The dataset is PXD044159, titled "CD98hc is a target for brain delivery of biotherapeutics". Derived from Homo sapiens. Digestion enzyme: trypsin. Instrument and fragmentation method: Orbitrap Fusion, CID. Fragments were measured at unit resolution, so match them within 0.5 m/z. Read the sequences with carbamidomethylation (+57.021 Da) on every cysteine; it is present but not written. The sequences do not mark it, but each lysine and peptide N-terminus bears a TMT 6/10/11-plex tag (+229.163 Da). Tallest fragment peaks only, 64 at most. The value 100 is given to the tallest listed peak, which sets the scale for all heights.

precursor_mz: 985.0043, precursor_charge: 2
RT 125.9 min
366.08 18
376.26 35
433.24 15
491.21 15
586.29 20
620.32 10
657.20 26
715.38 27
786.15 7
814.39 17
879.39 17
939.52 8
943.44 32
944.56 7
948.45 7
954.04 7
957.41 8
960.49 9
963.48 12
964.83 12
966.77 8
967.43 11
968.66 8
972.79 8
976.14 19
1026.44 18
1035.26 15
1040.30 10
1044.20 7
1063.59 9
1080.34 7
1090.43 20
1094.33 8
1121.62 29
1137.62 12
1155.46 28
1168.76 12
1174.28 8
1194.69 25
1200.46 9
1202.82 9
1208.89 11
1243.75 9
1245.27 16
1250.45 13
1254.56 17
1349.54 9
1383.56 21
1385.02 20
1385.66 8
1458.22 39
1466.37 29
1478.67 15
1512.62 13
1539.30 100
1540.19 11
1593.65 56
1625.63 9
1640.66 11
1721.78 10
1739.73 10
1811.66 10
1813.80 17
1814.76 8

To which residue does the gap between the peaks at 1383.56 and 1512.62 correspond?
gap=129.06; residue=glutamate (E); residue mass=129.04

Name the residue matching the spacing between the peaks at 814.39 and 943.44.
The peaks are 129.05 apart, matching glutamate (E) with residue mass 129.04.

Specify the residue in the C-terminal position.
It is lysine (K).

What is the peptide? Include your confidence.
NLEEVEFCVEDK
Est. probability: 99%
Alternative assignments: nothing close

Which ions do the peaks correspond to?
y(1) (376.26); y(2) (491.21); b(3) (586.29); y(3) (620.32); b(4) (715.38); b(5) (814.39); y(5) (879.39); b(6) (943.44); b(6) 13C (944.56); prec-H2O^2 (976.14); y(6) (1026.44); b(7) (1090.43); y(7) (1155.46); b(8) (1250.45); y(8) (1254.56); b(9) (1349.54); y(9) (1383.56); b(10) (1478.67); y(10) (1512.62); b(11) (1593.65); y(11) (1625.63)

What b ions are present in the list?
b3, b4, b5, b6, b7, b8, b9, b10 and b11.

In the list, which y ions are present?
y1, y2, y3, y5, y6, y7, y8, y9, y10 and y11.

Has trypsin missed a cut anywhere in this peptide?
Missed cleavages: none.

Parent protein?
Agrin (AGRN, O00468), residues 145 to 156.